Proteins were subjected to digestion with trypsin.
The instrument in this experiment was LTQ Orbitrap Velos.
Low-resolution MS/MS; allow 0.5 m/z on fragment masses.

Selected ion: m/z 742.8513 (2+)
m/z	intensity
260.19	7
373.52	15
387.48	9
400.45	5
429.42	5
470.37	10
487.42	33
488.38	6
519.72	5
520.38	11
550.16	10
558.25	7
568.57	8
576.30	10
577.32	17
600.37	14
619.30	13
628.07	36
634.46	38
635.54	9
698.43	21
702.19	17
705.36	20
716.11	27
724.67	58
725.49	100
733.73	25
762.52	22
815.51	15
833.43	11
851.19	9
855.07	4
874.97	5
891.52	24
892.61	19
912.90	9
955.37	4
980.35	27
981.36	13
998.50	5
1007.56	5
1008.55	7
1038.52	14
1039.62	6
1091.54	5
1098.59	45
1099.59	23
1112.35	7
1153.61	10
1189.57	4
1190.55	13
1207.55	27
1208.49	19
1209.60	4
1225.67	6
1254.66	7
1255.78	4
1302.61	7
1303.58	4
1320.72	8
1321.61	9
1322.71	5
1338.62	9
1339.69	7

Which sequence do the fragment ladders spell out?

The precursor ion (m/z 742.8513, charge 2+) has a neutral mass of 1483.688 Da.

y ladder, starting at 19.018 for water plus a proton, read from the C-terminus:
y2 260.19: +241.17 = a gap (could be K/Q + L/I, in either order)
y4 487.42: +227.23 = a gap (could be A + R, or K/Q + V, or L/I + N, in either order)
y5 634.46: +147.04 = F
y6 762.52: +128.06 = K/Q
y7 891.52: +129.00 = E
y8 1038.52: +147.00 = a mass that would fit F, or M(+15.99)
y9 1153.61: +115.09 = D
y10 1254.66: +101.05 = T
Intact peptide (MH+) less the final y ion: 230.04 = a gap (could be D + D, or E + T, or M + V, in either order)

b ions: N-terminus first, starting mass one proton (1.007):
b ion 998.50: +997.49 = residues not identified by this step
b ion 1112.35: +113.85 = N
b ion 1225.67: +113.32 = L/I
b ion 1338.62: +112.95 = L/I
MH+ minus water minus the last b ion: 128.06 = K/Q

The steps fix (230.04 Da)TD(147.00 Da)E(K/Q)FNLL(K/Q), where a mass stands for residues that they leave open. Each L may be isoleucine.

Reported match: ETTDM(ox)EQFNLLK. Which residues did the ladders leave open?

230.04 = ET (calculated 230.090)
147.00 = M(ox) (calculated 147.035)
Whole peptide: calculated 1483.686 Da, measured 1483.688.

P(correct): 99%
Identified fragments:
  634.46 y5
  628.07 y10++
  487.42 y4
  980.35 b8-H2O
  1207.55 b10-H2O
  733.73 p-H2O++
  891.52 y7
  762.52 y6
  705.36 b6-H2O
  577.32 y9++
  1038.52 y8
  981.36 b8-H2O iso1
  833.43 b7-H2O
  1153.61 y9
  576.30 b5-H2O
  470.37 y4-NH3
  635.54 y5 iso1
  1321.61 b11-NH3
  1338.62 b11
  1320.72 b11-H2O
  1339.69 b11 iso1
  260.19 y2
  1112.35 b9
  1254.66 y10
  1225.67 b10
  488.38 y4 iso1
  1039.62 y8 iso1
  998.50 b8
  1322.71 b11-NH3 iso1
  1255.78 y10 iso1